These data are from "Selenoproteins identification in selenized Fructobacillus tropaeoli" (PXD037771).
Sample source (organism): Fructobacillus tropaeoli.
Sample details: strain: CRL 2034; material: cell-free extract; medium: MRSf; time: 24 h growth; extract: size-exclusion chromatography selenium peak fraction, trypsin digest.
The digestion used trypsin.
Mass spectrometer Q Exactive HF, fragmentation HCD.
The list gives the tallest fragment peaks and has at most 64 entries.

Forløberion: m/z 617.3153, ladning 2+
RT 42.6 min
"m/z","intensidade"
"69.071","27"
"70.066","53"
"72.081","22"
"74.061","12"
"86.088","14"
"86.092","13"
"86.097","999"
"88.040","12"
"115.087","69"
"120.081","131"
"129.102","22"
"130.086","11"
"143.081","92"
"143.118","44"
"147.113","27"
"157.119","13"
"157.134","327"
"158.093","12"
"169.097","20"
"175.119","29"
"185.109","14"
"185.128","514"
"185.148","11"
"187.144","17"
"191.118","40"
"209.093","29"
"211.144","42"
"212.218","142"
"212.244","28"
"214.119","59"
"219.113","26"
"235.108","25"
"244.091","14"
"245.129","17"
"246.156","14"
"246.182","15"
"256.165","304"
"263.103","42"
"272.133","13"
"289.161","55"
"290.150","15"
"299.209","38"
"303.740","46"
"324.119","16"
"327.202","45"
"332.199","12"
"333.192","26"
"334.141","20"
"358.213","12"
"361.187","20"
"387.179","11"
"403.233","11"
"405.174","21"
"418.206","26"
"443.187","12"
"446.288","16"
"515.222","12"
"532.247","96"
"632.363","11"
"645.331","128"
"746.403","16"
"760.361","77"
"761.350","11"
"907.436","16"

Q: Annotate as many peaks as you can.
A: 86.097 imm L/I | 88.040 imm D | 115.087 internal-AA-CO | 120.081 imm F | 143.081 internal-AA | 157.134 a2 | 158.093 y1-NH3 | 175.119 y1 | 185.128 b2 | 191.118 internal-AF-CO | 214.119 internal-AAA | 219.113 internal-AF | 235.108 internal-FD-CO | 244.091 internal-NE | 256.165 b3 | 263.103 internal-FD | 272.133 y2-NH3 | 289.161 y2 | 290.150 internal-AAF | 299.209 a4 | 327.202 b4 | 334.141 internal-AFD | 361.187 internal-AAAF | 405.174 internal-AAFD | 418.206 y3 | 515.222 y4-NH3 | 532.247 y4 | 645.331 y5 | 760.361 y6

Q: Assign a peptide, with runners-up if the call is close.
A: IAAAFDINENR
Est. probability: 0.99

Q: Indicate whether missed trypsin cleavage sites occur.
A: None present.

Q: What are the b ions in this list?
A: b2, b3 and b4.

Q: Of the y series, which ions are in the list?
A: y1, y2, y3, y4, y5 and y6.